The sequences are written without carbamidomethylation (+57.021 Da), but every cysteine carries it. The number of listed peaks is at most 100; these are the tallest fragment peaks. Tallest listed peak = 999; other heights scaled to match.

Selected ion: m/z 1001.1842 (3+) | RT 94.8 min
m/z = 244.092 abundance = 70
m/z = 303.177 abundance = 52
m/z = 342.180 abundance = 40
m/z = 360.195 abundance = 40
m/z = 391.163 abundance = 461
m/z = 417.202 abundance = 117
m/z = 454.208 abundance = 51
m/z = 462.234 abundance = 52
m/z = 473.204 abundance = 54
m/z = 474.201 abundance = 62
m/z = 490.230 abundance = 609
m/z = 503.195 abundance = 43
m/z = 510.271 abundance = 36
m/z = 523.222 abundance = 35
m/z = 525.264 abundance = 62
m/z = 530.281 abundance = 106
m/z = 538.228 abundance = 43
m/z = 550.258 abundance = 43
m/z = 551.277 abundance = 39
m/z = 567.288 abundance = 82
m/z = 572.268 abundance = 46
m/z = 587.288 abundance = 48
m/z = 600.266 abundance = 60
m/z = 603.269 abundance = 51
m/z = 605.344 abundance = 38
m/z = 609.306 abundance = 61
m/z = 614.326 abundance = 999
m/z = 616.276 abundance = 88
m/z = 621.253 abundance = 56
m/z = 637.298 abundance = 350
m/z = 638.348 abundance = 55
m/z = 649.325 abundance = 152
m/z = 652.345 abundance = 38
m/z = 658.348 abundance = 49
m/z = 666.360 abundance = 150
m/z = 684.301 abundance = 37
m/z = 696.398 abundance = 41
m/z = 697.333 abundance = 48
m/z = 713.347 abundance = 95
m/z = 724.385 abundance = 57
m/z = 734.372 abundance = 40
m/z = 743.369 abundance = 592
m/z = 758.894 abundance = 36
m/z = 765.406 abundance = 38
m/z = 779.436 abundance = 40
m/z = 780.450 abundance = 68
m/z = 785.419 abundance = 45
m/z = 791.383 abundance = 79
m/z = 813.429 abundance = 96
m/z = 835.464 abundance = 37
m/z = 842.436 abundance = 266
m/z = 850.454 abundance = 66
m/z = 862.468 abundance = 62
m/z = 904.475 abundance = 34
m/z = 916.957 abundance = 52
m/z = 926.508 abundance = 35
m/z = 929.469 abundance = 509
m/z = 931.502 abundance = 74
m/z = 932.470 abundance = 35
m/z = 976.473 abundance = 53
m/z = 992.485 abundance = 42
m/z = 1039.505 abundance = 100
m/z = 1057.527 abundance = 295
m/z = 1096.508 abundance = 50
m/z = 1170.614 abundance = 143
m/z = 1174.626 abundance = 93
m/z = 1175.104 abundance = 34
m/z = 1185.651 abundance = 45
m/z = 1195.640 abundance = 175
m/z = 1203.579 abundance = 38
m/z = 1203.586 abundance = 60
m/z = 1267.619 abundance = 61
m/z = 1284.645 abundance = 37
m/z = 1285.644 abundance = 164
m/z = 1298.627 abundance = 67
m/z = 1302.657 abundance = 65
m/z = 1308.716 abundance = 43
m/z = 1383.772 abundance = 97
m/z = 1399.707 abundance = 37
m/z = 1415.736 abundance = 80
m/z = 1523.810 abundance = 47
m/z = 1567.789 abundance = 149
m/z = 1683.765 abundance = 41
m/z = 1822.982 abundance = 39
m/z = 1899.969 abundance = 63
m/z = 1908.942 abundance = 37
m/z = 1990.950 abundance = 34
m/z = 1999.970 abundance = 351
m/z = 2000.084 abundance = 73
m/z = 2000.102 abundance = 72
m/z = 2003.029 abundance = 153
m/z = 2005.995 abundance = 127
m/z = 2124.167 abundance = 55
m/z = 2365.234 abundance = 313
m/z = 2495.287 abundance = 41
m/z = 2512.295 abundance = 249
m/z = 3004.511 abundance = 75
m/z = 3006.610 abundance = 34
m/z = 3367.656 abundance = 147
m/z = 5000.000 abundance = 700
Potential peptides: {"DQFVFPQNNLVITSIDIQSVEPVDQR": "99%"}
Modifications: none
Formula: C133H209N35O44
Calculated mass: 3000.5193 Da
Backbone bonds with an ion: 15 of 25
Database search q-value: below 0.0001
Neutral mass: 3000.531 Da
Order not shown by the fragments: D1-Q2, P6-L10, T13-I15, P22-D24, Q25-R26
Ion assignments: 244.092: b2; 303.177: y2; 342.180: NNL internal; 391.163: b3; 454.208: PQNN internal; 462.234: a4; 473.204: b4-NH3; 490.230: b4; 567.288: PQNNL internal; 609.306: a5; 614.326: y5; 637.298: b5; 666.360: PQNNLV internal; 734.372: y13-H2O++; 743.369: y6; 842.436: y7; 850.454: y15++; 929.469: y8; 1039.505: y9-H2O; 1057.527: y9; 1170.614: y10; 1203.579: b10; 1267.619: y11-H2O; 1284.645: b11-H2O; 1285.644: y11; 1302.657: b11; 1415.736: b12; 2365.234: y21; 2495.287: y22-NH3; 2512.295: y22

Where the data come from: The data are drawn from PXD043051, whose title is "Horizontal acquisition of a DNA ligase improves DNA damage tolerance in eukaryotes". The sample analysed here came from Adineta vaga. Sample details: material: whole animal soluble protein extract. For digestion, trypsin was used. The experiment used timsTOF Pro as its mass spectrometer.